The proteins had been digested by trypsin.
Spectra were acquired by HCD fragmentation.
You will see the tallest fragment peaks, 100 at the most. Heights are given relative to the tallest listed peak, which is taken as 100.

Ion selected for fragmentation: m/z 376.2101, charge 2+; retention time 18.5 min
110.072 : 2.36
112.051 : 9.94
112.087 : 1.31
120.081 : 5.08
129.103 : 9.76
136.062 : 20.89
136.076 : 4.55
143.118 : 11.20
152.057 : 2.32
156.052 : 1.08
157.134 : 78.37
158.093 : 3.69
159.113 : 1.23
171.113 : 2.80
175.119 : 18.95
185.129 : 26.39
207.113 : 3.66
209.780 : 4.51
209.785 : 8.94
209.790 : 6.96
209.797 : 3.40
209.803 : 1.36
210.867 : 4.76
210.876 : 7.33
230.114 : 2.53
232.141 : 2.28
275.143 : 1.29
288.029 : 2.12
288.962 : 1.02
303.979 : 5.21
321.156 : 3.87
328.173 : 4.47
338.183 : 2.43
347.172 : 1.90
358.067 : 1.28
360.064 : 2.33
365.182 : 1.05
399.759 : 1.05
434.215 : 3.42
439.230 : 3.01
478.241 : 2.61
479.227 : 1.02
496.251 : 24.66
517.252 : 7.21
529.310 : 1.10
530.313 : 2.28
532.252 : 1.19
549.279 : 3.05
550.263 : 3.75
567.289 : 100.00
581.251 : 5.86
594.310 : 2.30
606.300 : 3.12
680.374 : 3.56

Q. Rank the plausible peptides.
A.
1) ALAGTYR (confident, 99%)

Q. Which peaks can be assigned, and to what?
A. 175.119 y1, 338.183 y2, 439.230 y3, 496.251 y4, 567.289 y5, 680.374 y6, 185.129 b2, 158.093 y1-17, 321.156 y2-17, 478.241 y4-18, 479.227 y4-17, 549.279 y5-18, 550.263 y5-17, 275.143 y5-18(2+), 157.134 a2, 230.114 internal AGT, 112.087 imm. R-17, 136.076 imm. Y

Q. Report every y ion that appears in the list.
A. y1, y2, y3, y4, y5 and y6.

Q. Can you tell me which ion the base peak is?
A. At m/z 567.289: y5, corresponding to the last 5 residues (AGTYR), charge 1+.

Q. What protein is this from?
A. Intercellular adhesion molecule 5 (Icam5, Q60625), residues 463 to 469.

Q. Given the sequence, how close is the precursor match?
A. Expected m/z 376.2085; deviation +4.3 ppm.